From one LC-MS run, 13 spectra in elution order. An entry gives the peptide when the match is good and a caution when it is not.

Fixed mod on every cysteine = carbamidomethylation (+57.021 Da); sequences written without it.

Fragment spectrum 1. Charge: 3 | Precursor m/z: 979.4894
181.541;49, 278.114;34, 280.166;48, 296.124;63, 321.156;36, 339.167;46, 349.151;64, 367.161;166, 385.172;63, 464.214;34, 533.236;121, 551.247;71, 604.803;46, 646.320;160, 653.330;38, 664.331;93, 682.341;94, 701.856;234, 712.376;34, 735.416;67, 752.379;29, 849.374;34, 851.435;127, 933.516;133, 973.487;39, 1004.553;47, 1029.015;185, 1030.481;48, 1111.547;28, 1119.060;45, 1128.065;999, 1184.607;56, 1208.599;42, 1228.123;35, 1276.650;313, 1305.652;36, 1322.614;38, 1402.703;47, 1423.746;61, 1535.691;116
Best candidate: EPSAPSIPTPAYQSSPAGGHAPTPPTPAPR
Probability: 0.90
Theoretical neutral mass: 2935.4464 Da | Precursor mass error: -0.0 ppm | Matched intensity: 65% | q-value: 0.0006 | Order taken from the database: E1-A4, P8-T9, P10-S15, P16-H20, P22-T23, P24-R30
Matched peaks: 296.12: b3-H2O; 367.16: b4-H2O; 385.17: b4; 464.21: b5-H2O; 551.25: b6-H2O; 664.33: b7-H2O; 682.34: b7; 712.38: y15²⁺; 735.42: y7; 933.52: y9; 973.49: prec-H2O³⁺; 1004.55: y10; 1029.02: y21²⁺; 1119.06: y23-H2O²⁺; 1128.07: y23²⁺; 1184.61: y24²⁺; 1228.12: y25²⁺; 1276.65: y26²⁺; 1423.75: y15

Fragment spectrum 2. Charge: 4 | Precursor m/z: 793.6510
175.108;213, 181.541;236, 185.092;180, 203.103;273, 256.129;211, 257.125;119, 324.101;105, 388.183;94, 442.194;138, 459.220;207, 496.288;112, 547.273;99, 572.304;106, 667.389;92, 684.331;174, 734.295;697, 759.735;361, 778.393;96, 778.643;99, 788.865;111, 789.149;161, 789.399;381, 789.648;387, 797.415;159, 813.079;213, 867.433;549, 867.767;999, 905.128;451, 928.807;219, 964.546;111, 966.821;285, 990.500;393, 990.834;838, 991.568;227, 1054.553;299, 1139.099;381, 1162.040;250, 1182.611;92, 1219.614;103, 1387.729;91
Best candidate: TTANAIYCPPKLQATLDMQSGIIHAAEEK
Probability: 0.90
Theoretical neutral mass: 3170.5740 Da | Precursor mass error: +0.3 ppm | Matched intensity: 78% | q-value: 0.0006 | Order taken from the database: P9-M18, S20-I22, A25-K29
Matched peaks: 175.11: a2; 185.09: b2-H2O; 203.10: b2; 256.13: b3-H2O; 257.13: internal ANA; 324.10: internal YC; 388.18: b4; 442.19: b5-NH3; 459.22: b5; 547.27: y5; 572.30: b6; 684.33: y6; 759.74: y21³⁺; 789.15: prec-H2O⁴⁺; 789.40: prec-NH3⁴⁺; 789.65: prec-NH3⁴⁺ iso1; 797.42: y7; 813.08: y22³⁺; 867.43: y23³⁺; 867.77: y23³⁺ iso1; 905.13: y24³⁺; 928.81: y25³⁺; 966.82: y26³⁺; 990.50: y27³⁺; 990.83: y27³⁺ iso1; 1054.55: y10; 1139.10: y21²⁺; 1182.61: y11

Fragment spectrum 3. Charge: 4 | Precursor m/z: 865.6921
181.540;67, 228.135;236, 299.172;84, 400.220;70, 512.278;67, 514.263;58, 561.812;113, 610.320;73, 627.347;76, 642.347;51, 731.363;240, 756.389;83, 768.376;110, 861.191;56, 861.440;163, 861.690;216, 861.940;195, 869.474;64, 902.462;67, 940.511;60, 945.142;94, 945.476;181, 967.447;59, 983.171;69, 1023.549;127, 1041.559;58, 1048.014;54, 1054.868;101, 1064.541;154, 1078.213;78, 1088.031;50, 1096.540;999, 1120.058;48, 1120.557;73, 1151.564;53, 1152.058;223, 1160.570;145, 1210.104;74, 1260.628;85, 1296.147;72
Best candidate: LNATNIELATVQPGQNFHM[+15.9949]FTKEELEEVIK
Probability: 0.90
Theoretical neutral mass: 3458.7392 Da | Precursor mass error: +0.0 ppm | Matched intensity: 83% | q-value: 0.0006 | Order taken from the database: L1-N2, G14-K30
Matched peaks: 228.14: b2; 299.17: b3; 400.22: b4; 514.26: b5; 610.32: b6-NH3; 627.35: b6; 731.36: y18³⁺; 756.39: b7; 861.19: prec-H2O⁴⁺; 861.44: prec-NH3⁴⁺; 861.69: prec-NH3⁴⁺ iso1; 861.94: prec-NH3⁴⁺ iso2; 869.47: b8; 940.51: b9; 945.14: y24³⁺; 945.48: y24³⁺ iso1; 1023.55: b10-H2O; 1041.56: b10; 1048.01: y17²⁺; 1064.54: y18-CH4SO²⁺; 1078.21: y28³⁺; 1088.03: y18-NH3²⁺; 1096.54: y18²⁺; 1151.56: y19-H2O²⁺; 1152.06: y19-NH3²⁺; 1160.57: y19²⁺; 1210.10: y20²⁺; 1260.63: y21²⁺; 1296.15: y22²⁺

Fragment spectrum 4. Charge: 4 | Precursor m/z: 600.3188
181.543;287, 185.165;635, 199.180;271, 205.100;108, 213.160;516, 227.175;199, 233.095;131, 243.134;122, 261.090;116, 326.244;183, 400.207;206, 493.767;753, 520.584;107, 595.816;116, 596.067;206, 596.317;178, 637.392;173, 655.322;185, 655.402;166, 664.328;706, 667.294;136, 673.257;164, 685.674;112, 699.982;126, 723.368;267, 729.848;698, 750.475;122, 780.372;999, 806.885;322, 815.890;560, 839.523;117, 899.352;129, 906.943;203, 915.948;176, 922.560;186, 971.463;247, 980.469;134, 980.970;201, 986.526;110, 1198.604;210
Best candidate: VLLIESLATMEPDSRPELQEK
Probability: 0.99
Theoretical neutral mass: 2397.2461 Da | Precursor mass error: -0.0 ppm | Matched intensity: 88% | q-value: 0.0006 | Order taken from the database: V1-L2, P12-D13, S14-K21
Matched peaks: 185.17: a2; 199.18: internal LL-CO; 205.10: internal TM-CO; 213.16: b2; 227.18: internal LL; 233.10: internal TM; 243.13: internal IE; 261.09: internal ME; 326.24: b3; 400.21: y10³⁺; 493.77: y8²⁺; 520.58: y13³⁺; 595.82: prec-H2O⁴⁺; 596.07: prec-NH3⁴⁺; 596.32: prec-NH3⁴⁺ iso1; 637.39: b6-H2O; 655.32: y11-H2O²⁺; 655.40: b6; 664.33: y11²⁺; 729.85: y12²⁺; 750.48: b7-H2O; 780.37: y13²⁺; 806.89: y14-H2O²⁺; 815.89: y14²⁺; 839.52: b8; 906.94: y16-H2O²⁺; 915.95: y16²⁺; 922.56: b9-H2O; 971.46: y17-H2O²⁺; 980.47: y17²⁺; 980.97: y17²⁺ iso1; 986.53: y8; 1198.60: y10

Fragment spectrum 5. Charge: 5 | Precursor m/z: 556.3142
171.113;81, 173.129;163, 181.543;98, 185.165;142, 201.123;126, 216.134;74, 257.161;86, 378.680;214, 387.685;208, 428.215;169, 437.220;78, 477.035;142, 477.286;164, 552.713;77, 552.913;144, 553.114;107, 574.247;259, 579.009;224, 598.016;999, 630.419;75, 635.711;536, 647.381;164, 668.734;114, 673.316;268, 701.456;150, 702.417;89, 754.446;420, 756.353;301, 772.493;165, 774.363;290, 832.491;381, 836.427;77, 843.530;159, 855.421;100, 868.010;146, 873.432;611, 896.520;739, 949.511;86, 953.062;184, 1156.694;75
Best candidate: SKDDQVTVIGAGVTLHEALAAAELLKK
Probability: 0.99
Theoretical neutral mass: 2776.5335 Da | Precursor mass error: +0.4 ppm | Matched intensity: 91% | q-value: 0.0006 | Order taken from the database: S1-K2, D3-Q5, G12-V13, T14-L15, E17-L19, E23-K27
Matched peaks: 171.11: internal IG; 173.13: internal VT-CO; 201.12: internal VT; 216.13: b2; 378.68: b7-H2O²⁺; 387.69: b7²⁺; 428.22: b8-H2O²⁺; 437.22: b8²⁺; 552.71: prec-H2O⁵⁺; 552.91: prec-NH3⁵⁺; 553.11: prec-NH3⁵⁺ iso1; 574.25: b5; 579.01: y17³⁺; 598.02: y18³⁺; 630.42: y5; 635.71: y19³⁺; 647.38: y12²⁺; 668.73: y20³⁺; 673.32: b6; 701.46: y6; 702.42: y21³⁺; 754.45: y14²⁺; 756.35: b7-H2O; 772.49: y7; 774.36: b7; 832.49: y16²⁺; 843.53: y8; 855.42: b8-H2O; 868.01: y17²⁺; 873.43: b8; 896.52: y18²⁺; 953.06: y19²⁺; 1156.69: y11

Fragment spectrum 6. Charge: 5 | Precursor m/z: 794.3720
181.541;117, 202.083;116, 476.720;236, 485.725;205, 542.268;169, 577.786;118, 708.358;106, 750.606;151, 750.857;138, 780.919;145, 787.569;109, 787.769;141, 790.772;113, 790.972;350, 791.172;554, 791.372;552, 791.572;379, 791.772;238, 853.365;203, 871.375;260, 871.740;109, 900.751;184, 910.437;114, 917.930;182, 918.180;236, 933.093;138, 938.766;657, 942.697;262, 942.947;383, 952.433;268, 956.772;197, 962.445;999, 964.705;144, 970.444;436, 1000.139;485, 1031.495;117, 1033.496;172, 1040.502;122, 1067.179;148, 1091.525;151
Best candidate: NSVCHTATVIANSFM[+15.9949]HCGTTSDQFLRDNLEWLAR
Probability: 0.90
Theoretical neutral mass: 3966.8200 Da | Precursor mass error: +0.9 ppm | Matched intensity: 68% | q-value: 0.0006 | Order taken from the database: N1-S2, V3-T8, F14-H16, C17-D22, Q23-R34
Matched peaks: 202.08: b2; 476.72: b9-H2O²⁺; 485.73: b9²⁺; 542.27: b10²⁺; 577.79: b11²⁺; 780.92: y12²⁺; 790.77: prec-H2O⁵⁺; 790.97: prec-NH3⁵⁺; 791.17: prec-NH3⁵⁺ iso1; 791.37: prec-NH3⁵⁺ iso2; 791.57: prec-NH3⁵⁺ iso3; 853.37: b8-H2O; 871.38: b8; 871.74: y21³⁺; 900.75: y22³⁺; 938.77: y23³⁺; 952.43: b9-H2O; 962.45: y24³⁺; 970.44: b9; 1000.14: y25³⁺; 1091.53: y18²⁺

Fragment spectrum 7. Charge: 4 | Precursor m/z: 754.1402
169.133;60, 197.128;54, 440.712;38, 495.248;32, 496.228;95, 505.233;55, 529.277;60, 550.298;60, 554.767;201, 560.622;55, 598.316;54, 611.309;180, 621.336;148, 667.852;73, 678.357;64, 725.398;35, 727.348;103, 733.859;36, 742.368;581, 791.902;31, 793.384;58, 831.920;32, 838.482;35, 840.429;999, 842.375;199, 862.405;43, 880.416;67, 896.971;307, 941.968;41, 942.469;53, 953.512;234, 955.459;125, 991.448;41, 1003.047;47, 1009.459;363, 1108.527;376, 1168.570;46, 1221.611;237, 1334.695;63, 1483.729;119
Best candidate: [+42.0106]-MVSNPVHGLPFLPGTSFKDSTKTAFHR
Probability: 0.60
Matched peaks: 560.62: y15³⁺; 598.32: y16³⁺; 611.31: b11²⁺; 667.85: b12²⁺; 791.90: y14²⁺; 831.92: y15-NH3²⁺; 840.43: y15²⁺; 896.97: y16²⁺; 1221.61: b11; 1334.70: b12

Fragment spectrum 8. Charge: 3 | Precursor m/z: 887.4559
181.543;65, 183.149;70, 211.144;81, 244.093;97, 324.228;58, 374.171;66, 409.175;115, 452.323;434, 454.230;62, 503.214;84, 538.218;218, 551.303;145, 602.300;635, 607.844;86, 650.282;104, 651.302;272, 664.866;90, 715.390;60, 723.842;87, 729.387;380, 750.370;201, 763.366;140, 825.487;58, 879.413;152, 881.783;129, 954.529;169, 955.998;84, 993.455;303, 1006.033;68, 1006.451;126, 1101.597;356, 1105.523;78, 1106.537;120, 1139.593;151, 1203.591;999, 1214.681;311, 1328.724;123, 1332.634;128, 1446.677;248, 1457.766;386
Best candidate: KPLIPFEEFINEPLNEVLEM[+15.9949]DK
Probability: 0.99
Theoretical neutral mass: 2659.3455 Da | Precursor mass error: +0.1 ppm | Matched intensity: 95% | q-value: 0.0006 | Order taken from the database: K1-I4, P5-E7, M20-K22
Matched peaks: 183.15: internal PL-CO; 211.14: internal PL; 244.09: internal NE; 324.23: internal PLI; 374.17: internal PFE; 409.18: y3; 452.32: b4; 454.23: internal INEP; 503.21: internal PFEE; 538.22: y4; 551.30: b9²⁺; 602.30: y10²⁺; 607.84: b10²⁺; 650.28: internal PFEEF; 651.30: y5; 664.87: b11²⁺; 723.84: y12²⁺; 729.39: b12²⁺; 750.37: y6; 763.37: internal PFEEFI; 825.49: b7; 879.41: y7; 881.78: prec-NH3³⁺; 954.53: b8; 956.00: b16²⁺; 993.46: y8; 1101.60: b9; 1106.54: y9; 1139.59: y10-CH4SO; 1203.59: y10; 1214.68: b10; 1328.72: b11; 1332.63: y11; 1446.68: y12; 1457.77: b12

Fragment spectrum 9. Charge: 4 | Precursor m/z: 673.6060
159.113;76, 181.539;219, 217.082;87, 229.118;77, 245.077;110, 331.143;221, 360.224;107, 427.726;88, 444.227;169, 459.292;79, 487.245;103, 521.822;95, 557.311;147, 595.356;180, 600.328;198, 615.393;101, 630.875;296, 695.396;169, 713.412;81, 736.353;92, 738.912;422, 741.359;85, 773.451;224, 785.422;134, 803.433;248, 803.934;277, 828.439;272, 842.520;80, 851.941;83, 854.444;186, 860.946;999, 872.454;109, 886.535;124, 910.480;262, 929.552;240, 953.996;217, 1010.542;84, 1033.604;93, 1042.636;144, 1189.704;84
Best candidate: no confident match

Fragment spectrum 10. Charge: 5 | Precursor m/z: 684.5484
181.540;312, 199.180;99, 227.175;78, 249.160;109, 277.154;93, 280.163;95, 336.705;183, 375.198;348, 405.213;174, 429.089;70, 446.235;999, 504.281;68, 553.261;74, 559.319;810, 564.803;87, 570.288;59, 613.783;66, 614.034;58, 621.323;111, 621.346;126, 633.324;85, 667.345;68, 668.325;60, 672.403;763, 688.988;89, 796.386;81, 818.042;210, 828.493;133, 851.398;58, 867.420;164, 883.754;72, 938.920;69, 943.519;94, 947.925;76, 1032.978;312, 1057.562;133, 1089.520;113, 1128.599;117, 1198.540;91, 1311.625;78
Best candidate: LYQVEYAMEAIGHAGTCLGILANDGVLLAAER
Probability: 0.99
Theoretical neutral mass: 3417.7061 Da | Precursor mass error: -0.1 ppm | Matched intensity: 81% | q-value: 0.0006 | Order taken from the database: L1-Y2, M8-A10, G12-C17, L18-G19, G25-V26, A30-R32
Matched peaks: 199.18: internal IL-CO; 227.18: internal IL; 249.16: a2; 277.15: b2; 280.16: y5²⁺; 336.71: y6²⁺; 375.20: y3; 405.21: b3; 446.24: y4; 504.28: b4; 559.32: y5; 564.80: y11²⁺; 621.35: y12²⁺; 633.32: b5; 672.40: y6; 796.39: b6; 828.49: y8; 867.42: b7; 938.92: b17-H2O²⁺; 943.52: y9; 947.93: b17²⁺; 1032.98: b19²⁺; 1057.56: y10; 1089.52: b20²⁺; 1128.60: y11; 1198.54: b10; 1311.63: b11

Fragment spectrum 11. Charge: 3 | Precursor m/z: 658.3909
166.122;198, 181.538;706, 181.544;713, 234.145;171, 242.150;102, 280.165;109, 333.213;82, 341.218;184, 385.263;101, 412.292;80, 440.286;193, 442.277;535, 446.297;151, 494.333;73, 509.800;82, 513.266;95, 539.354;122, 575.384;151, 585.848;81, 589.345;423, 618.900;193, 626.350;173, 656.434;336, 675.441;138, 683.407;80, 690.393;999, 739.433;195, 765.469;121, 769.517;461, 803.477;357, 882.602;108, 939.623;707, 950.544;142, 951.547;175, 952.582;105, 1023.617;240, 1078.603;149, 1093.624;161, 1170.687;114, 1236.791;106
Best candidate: VGLAVVGSVLGAFLTFPGLR
Probability: 0.99
Theoretical neutral mass: 1972.1510 Da | Precursor mass error: -0.0 ppm | Matched intensity: 41% | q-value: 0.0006 | Order taken from the database: V1-A4, G7-S8, V9-L10, P17-R20
Matched peaks: 242.15: internal GLA; 341.22: b4; 412.29: a5; 440.29: b5; 442.28: y4; 539.35: b6; 589.35: y5; 683.41: b8; 690.39: y6; 803.48: y7; 950.54: y8; 952.58: b11; 1023.62: b12; 1078.60: y10; 1170.69: b13

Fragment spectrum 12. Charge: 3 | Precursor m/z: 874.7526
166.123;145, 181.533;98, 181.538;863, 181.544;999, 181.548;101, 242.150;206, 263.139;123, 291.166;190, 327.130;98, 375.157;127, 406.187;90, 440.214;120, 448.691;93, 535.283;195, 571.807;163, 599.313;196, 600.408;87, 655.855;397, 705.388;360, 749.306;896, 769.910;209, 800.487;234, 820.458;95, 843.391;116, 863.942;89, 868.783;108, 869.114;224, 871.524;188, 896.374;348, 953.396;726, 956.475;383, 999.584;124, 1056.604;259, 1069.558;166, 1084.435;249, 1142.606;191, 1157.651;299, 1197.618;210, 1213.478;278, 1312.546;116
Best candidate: APMLDESVIIQLVEMGFPMDACR
Probability: 0.99
Theoretical neutral mass: 2621.2362 Da | Precursor mass error: -0.1 ppm | Matched intensity: 37% | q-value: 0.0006 | Order taken from the database: A1-V8, P18-D20, A21-R23
Matched peaks: 375.16: y6²⁺; 406.19: y3; 448.69: y7²⁺; 749.31: y6; 843.39: b8; 896.37: y7; 953.40: y8; 956.48: b9; 1069.56: b10; 1084.44: y9; 1197.62: b11; 1213.48: y10; 1312.55: y11

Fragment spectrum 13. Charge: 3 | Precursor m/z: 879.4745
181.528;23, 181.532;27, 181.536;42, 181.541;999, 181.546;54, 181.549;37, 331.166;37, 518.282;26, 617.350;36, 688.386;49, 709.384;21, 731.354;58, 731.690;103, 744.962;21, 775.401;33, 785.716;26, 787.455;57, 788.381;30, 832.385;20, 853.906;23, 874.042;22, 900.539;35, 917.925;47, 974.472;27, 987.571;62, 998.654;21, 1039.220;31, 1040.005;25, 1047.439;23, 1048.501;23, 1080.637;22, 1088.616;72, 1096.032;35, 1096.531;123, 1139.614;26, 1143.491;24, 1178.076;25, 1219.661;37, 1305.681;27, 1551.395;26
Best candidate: ASLSPVIYDSLTGLMTSLVAVELEK
Probability: 0.90
Theoretical neutral mass: 2635.4030 Da | Precursor mass error: -0.5 ppm | Matched intensity: 16% | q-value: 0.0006 | Order taken from the database: A1-S4, P5-L14, E22-K25
Matched peaks: 518.28: y4; 617.35: y5; 688.39: y6; 787.46: y7; 900.54: y8; 987.57: y9; 1088.62: y10; 1139.61: y21²⁺; 1219.66: y11

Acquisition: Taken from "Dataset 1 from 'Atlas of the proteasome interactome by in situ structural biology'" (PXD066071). Organism: Homo sapiens. Conditions of this sample: treatment: in situ SDA crosslinking with UV; fraction: SEC fraction 5. Enzyme used for proteolysis: trypsin. The data come from Orbitrap Eclipse.